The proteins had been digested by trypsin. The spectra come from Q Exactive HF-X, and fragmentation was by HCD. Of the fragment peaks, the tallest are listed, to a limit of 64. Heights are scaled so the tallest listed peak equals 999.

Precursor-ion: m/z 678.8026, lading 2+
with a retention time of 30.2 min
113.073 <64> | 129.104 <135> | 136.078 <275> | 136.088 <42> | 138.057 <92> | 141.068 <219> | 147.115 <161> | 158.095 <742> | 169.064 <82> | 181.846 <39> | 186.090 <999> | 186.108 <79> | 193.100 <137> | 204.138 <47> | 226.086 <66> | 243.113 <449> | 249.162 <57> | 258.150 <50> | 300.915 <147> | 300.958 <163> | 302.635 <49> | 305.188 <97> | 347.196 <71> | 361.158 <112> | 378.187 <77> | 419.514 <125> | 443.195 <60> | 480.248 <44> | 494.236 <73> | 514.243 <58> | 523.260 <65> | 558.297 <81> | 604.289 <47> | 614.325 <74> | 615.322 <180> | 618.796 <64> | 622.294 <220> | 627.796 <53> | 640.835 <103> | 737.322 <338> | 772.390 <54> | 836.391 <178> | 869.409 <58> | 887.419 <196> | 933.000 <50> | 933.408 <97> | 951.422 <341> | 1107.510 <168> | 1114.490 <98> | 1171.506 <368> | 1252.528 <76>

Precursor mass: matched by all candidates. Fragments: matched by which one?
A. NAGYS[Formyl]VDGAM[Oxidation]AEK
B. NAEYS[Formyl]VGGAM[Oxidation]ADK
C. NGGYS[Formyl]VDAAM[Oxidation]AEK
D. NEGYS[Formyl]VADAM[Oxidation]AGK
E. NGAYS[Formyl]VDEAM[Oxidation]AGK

Chosen: A (NAGYS[Formyl]VDGAM[Oxidation]AEK). Ion matches (b and y): 11 for A, 3 for B, 3 for C, 2 for D and 8 for E.

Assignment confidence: 0.90
Fragment annotation: 186.090 (b2); 158.095 (a2); 243.113 (b3); 1171.506 (y11); 951.422 (y9); 737.322 (y7); 136.078 (imm Y); 622.294 (y6); 887.419 (y9-64); 836.391 (y8); 1107.510 (y11-64); 147.115 (y1); 129.104 (y1-18); 1114.490 (y10); 933.408 (y9-18); 169.064 (b2-17); 558.297 (y6-64); 494.236 (y4); 347.196 (y3); 226.086 (b3-17); 772.390 (y8-64); 258.150 (y2-18); 604.289 (y6-18)